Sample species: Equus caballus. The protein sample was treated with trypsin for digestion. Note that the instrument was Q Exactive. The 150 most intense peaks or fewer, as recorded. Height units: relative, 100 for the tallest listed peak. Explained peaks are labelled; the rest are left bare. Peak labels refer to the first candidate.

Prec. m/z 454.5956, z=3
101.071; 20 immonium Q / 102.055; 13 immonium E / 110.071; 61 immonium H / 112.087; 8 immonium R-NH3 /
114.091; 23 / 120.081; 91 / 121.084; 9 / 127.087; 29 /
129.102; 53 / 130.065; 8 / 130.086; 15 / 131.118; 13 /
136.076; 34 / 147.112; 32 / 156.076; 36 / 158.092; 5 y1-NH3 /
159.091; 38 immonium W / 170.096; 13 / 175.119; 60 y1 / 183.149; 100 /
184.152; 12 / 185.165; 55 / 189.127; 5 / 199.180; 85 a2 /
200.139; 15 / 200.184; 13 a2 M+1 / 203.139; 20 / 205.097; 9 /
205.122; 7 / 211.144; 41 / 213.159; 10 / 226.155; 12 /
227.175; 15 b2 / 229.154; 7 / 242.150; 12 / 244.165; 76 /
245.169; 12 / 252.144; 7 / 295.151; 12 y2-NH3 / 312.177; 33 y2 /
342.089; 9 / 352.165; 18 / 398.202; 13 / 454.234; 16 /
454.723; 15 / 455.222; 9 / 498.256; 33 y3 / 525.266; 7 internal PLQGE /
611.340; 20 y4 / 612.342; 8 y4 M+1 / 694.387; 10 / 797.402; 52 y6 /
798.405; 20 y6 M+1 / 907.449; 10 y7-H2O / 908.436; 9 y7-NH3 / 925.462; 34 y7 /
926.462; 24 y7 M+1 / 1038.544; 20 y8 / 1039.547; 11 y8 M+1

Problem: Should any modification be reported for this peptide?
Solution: No.

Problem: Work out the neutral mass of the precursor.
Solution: Computed: 1360.765 Da. Method: (m/z − 1.00728) × 3.

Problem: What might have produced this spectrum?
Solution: LLPLQGELWHR
Confidence in the match: secure, 99%
Alternatives: none

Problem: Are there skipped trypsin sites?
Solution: None.